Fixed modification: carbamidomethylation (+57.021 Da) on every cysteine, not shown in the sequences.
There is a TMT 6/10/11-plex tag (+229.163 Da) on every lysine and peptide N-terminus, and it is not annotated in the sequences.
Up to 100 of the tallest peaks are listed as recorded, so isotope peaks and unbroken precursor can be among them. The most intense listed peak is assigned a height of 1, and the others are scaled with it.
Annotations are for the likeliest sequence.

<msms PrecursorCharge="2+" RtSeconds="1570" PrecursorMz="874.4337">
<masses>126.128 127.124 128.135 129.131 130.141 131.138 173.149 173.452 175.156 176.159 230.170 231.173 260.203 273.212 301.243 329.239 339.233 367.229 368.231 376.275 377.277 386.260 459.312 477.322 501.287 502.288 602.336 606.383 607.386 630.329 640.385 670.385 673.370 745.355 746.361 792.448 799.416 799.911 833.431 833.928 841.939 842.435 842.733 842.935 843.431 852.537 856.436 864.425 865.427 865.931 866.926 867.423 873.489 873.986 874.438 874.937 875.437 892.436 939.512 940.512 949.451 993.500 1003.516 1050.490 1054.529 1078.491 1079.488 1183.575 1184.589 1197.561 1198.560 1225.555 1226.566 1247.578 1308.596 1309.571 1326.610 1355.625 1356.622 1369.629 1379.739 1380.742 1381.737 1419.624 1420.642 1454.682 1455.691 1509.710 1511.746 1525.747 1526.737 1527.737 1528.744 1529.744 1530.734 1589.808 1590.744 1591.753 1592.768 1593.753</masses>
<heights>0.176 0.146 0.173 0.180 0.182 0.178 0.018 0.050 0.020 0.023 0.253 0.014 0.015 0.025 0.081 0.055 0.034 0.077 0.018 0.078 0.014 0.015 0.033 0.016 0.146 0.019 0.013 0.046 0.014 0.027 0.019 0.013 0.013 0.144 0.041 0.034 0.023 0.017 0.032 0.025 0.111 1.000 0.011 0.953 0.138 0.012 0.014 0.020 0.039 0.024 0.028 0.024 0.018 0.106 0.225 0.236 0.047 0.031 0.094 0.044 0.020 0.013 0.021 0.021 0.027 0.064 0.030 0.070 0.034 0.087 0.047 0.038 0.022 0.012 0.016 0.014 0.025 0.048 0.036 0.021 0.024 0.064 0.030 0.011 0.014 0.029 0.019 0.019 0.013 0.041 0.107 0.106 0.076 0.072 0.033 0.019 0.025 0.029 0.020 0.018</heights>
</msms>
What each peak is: y1 376.275, y3 670.385, y4 799.416, y5 856.436, y6 1003.516, y8 1247.578, y10 1419.624, b1 329.239, b2 386.260, b3 501.287, b4 630.329, b5 745.355, b6 892.436, b7 949.451, b8 1078.491, b9 1225.555, y2-CH4SO 459.312, y3-CH4SO 606.383, y5-CH4SO 792.448, y6-CH4SO 939.512, y8-CH4SO 1183.575, y10-CH4SO 1355.625, b10-CH4SO 1308.596, a1 301.243, a4 602.336, a6 864.425, a8 1050.490, a9 1197.561, precursor-CH4SO++ 842.435, precursor-H2O++ 865.427, precursor++ 874.438, whole tag 230.170, reporter 126.128, reporter 127.124, reporter 128.135, reporter 129.131, reporter 130.141, reporter 131.138, whole tag M+1 231.173, y1 M+1 377.277, b3 M+1 502.288, y3-CH4SO M+1 607.386, b5 M+1 746.361, precursor-CH4SO++ M+1 842.935, precursor-CH4SO++ M+2 843.431, precursor-H2O++ M+1 865.931, precursor++ M+1 874.937, precursor++ M+2 875.437, y6-CH4SO M+1 940.512, b8 M+1 1079.488, y8-CH4SO M+1 1184.589, a9 M+1 1198.560, b9 M+1 1226.566, y10-CH4SO M+1 1356.622
Best hit: VGDEDFGEFM(+15.99)K
Confidence in the match: confident
Formula: C72[13C]8H120N14[15N]2O25S; Calculated monoisotopic mass: 1746.8540 Da; Explained intensity: 78%; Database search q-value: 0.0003
Probable co-eluting peptide: HPWEDVLYTK (2+, m/z 873.48): y2 477.322, y3 640.385, y5 852.537, b6 993.500, y9 1379.739

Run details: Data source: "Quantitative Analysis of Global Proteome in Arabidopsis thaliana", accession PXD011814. Sample species: Arabidopsis thaliana. Experimental condition: material: seedling. Enzymatic digestion was performed using trypsin. The instrument in this experiment was Q Exactive; ions were fragmented by HCD.